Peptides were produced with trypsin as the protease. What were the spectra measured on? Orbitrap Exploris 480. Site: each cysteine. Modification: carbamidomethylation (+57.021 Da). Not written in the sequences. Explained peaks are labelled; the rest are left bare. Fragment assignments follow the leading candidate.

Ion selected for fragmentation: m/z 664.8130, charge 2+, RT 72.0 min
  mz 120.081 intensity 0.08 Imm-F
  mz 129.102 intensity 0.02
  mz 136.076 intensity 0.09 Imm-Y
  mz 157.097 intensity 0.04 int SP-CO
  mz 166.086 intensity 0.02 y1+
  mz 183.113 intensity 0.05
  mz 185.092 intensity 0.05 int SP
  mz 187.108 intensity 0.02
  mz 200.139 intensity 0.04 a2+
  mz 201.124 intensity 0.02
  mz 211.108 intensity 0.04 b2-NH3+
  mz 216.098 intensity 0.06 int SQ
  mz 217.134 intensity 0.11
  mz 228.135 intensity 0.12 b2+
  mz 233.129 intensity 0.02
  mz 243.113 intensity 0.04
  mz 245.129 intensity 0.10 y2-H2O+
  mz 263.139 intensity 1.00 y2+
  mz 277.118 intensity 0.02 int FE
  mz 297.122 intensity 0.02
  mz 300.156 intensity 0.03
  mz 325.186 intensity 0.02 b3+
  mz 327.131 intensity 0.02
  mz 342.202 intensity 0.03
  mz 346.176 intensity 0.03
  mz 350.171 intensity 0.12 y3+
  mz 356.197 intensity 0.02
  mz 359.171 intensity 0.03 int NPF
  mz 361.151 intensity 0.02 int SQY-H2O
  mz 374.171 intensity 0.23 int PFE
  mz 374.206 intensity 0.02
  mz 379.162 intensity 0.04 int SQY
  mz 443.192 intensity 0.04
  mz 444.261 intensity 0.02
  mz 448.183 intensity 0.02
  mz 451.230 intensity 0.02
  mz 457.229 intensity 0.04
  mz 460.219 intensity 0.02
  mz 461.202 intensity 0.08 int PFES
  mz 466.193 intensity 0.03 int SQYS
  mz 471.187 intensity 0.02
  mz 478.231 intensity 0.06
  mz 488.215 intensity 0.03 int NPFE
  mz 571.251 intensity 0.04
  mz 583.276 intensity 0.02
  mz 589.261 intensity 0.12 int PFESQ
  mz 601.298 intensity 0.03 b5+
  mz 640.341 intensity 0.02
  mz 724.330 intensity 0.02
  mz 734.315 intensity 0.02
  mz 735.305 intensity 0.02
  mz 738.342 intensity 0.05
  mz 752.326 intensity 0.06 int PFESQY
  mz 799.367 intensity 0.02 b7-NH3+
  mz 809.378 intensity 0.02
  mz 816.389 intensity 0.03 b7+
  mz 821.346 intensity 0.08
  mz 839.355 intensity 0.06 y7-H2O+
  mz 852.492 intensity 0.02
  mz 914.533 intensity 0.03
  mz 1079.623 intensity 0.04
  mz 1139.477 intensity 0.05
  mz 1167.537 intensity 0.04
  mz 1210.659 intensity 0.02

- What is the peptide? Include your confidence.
  LNPFESQYSPF
Certainty: 99%

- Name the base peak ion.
  Ion y2+ is the peak at m/z 263.139: the last 2 residues (PF), charge 1+.

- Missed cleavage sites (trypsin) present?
  No missed sites.

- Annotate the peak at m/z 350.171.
  The peak at m/z 350.171 is assigned to y3+, which represents the last 3 residues (SPF), charge 1+.

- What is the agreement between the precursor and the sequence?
  The theoretical value, m/z 664.8115, yields a relative error of +2.2 ppm.